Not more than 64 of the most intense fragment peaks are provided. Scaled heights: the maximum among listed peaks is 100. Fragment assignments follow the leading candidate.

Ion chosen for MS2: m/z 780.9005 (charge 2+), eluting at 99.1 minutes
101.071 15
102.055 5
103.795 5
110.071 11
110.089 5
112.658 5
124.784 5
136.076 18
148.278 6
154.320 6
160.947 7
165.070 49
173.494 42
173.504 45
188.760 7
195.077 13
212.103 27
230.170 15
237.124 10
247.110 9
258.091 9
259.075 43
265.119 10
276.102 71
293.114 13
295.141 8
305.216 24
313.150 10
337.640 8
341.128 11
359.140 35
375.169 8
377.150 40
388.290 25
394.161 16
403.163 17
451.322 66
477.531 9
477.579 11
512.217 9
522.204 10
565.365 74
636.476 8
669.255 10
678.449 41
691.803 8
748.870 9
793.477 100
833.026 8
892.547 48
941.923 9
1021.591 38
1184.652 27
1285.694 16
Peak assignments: y1 = 451.322 | y2 = 565.365 | y3 = 678.449 | y4 = 793.477 | y5 = 892.547 | y6 = 1021.591 | y7 = 1184.652 | y8 = 1285.694 | b2 = 276.102 | b3 = 377.150 | b5 = 669.255 | b2-CH4SO = 212.103 | b2-H2O = 258.091 | b2-NH3 = 259.075 | b3-CH4SO = 313.150 | b3-H2O = 359.140 | b4-H2O = 522.204 | internal TY-CO = 237.124 | internal TY-H2O = 247.110 | internal TY = 265.119 | internal YE = 293.114 | internal TYE = 394.161 | imm. Q = 101.071 | imm. E = 102.055 | imm. Y = 136.076 | cleaved tag = 305.216
Top candidate: M(ox)QTYEVDLNK(tmtpro)
Match probability: 99%
Modifications: oxidation on M1 and a TMTpro tag on K10 | Elemental formula: C61[13C]7H110N14[15N]2O23S | Monoisotopic mass: 1559.7826 Da | Matched intensity: 68% | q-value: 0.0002 | Source protein: Succinate dehydrogenase [ubiquinone] iron-sulfur subunit, mitochondrial (Sdhb, Q9CQA3) | Organism: Mus musculus

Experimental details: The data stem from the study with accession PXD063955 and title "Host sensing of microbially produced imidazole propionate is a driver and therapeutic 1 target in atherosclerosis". Biological source: Mus musculus. Protein cleavage by trypsin. How were the spectra acquired? On Orbitrap Fusion, using HCD.